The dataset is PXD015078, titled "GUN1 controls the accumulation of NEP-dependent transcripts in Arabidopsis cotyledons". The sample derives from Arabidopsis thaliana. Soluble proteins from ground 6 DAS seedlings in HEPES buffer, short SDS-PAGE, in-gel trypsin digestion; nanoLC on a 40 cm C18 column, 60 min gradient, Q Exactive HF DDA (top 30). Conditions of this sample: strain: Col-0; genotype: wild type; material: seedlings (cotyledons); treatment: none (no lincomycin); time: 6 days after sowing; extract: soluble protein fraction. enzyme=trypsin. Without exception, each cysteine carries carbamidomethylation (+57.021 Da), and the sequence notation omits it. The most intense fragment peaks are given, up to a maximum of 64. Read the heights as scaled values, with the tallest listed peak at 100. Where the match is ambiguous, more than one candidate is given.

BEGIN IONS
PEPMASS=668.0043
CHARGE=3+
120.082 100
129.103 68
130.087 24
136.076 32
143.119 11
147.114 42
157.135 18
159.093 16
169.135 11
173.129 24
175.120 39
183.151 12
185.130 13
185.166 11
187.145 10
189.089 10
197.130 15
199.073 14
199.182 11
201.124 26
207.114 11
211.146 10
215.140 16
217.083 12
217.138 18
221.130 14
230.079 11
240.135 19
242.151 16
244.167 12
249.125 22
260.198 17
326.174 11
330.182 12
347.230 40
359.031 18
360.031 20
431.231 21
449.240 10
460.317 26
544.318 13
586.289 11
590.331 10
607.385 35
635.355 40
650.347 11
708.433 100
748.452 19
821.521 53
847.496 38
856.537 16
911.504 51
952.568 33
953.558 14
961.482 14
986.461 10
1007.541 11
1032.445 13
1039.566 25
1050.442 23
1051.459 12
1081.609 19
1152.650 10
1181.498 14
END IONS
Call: EKVNDM(ox)TSEMITFLSIK
Estimated confidence: confident, 99%
Modifications: oxidation on M6 | Molecular formula: C86H144N20O30S2 | Calculated monoisotopic mass: 2000.9799 Da | Precursor error: +5.6 ppm | Neutral mass: 2000.991 Da
Fragment ions: 120.08 imm F; 129.10 y_1-H2O; 130.09 y_1-NH3; 147.11 y_1; 240.14 b_2-H2O; 260.20 y_2; 347.23 y_3; 449.24 internal-TFLS; 460.32 y_4; 586.29 b_5; 607.39 y_5; 635.36 y_11²⁺; 708.43 y_6; 821.52 y_7; 952.57 y_8; 1032.45 b_9-H2O; 1050.44 b_9; 1081.61 y_9; 1181.50 b_10